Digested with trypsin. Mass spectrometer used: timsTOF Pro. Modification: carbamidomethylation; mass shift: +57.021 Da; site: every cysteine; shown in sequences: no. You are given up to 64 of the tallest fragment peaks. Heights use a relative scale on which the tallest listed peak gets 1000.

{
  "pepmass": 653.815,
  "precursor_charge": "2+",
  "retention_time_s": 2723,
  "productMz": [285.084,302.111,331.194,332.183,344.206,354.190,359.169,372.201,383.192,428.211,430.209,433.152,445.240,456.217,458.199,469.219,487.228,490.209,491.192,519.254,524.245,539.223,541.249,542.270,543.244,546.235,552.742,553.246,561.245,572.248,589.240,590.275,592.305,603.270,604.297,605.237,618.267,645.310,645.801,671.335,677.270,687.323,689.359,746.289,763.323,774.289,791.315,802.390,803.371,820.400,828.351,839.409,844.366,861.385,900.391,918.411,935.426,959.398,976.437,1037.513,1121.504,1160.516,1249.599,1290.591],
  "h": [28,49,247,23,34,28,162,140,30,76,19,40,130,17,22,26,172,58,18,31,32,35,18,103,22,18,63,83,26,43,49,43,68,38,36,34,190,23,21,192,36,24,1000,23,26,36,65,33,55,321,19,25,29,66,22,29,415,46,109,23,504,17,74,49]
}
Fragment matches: [(302.111, "int WD"), (331.194, "y3"), (344.206, "a3"), (354.190, "b3-H2O"), (359.169, "int PFN"), (372.201, "b3"), (428.211, "y4-NH3"), (430.209, "int KWD"), (433.152, "int WDM"), (445.240, "y4"), (469.219, "b4-H2O"), (487.228, "b4"), (490.209, "int MPFN"), (491.192, "int DMPF"), (552.742, "y9-NH3++"), (553.246, "y9-NH3++ isotope"), (561.245, "int KWDM"), (572.248, "b10-NH3++"), (590.275, "a5"), (592.305, "y5"), (618.267, "b5"), (689.359, "y6"), (802.390, "y7-H2O"), (803.371, "y7-NH3"), (820.400, "y7"), (935.426, "y8"), (959.398, "b8-NH3"), (976.437, "b8"), (1121.504, "y9"), (1160.516, "b10"), (1249.599, "y10")]
Putative IDs:
1) GKWDMPFNPSK (0.99)
Formula: C60H87N15O16S; Theoretical neutral mass: 1305.6176 Da; Intensity explained: 78%; Neutral mass: 1305.615 Da